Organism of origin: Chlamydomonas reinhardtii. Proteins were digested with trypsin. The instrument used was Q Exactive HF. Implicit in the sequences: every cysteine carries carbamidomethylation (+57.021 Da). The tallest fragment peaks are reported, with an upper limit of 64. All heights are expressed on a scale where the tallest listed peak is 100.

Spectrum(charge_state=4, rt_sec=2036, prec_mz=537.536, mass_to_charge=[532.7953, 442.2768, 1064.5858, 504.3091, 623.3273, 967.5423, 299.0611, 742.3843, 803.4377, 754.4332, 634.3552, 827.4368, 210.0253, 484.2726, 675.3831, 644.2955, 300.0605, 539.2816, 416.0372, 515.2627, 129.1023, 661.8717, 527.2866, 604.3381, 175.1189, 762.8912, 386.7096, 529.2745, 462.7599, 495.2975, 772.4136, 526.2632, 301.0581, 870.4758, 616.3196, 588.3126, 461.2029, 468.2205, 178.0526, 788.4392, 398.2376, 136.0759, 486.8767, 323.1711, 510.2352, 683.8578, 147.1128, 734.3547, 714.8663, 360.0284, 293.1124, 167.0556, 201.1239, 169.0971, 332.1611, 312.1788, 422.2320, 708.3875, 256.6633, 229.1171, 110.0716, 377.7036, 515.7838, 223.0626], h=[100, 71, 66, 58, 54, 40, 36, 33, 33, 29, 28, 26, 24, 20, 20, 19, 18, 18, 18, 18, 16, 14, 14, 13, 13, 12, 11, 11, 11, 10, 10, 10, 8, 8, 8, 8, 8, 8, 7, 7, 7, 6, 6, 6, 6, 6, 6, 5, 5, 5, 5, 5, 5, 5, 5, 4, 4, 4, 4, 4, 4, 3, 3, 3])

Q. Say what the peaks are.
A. 532.7953: y10++, 442.2768: y4+, 1064.5858: y10+, 742.3843: y7+, 484.2726: y9++, 175.1189: y1+, 762.8912: y14++, 495.2975: b5+, 526.2632: internal-PKGQD, 870.4758: y8+, 616.3196: y17+++, 588.3126: y11-H2O++, 461.2029: internal-PAYE, 398.2376: b4+, 136.0759: immonium Y, 323.1711: internal-PPQ, 332.1611: internal-PAY, 312.1788: b6++

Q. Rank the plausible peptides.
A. AKTPPQPAYEPPKGQDPAVR, 99%

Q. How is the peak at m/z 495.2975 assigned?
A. The signal at m/z 495.2975 is annotated b5+: the first 5 residues (AKTPP), charge 1+.

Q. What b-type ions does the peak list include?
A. b4, b5 and b6.

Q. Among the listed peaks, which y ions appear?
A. y1, y4, y7, y8, y9, y10, y14 and y17.

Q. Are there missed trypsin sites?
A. Missed sites: 2, after K2 and K13.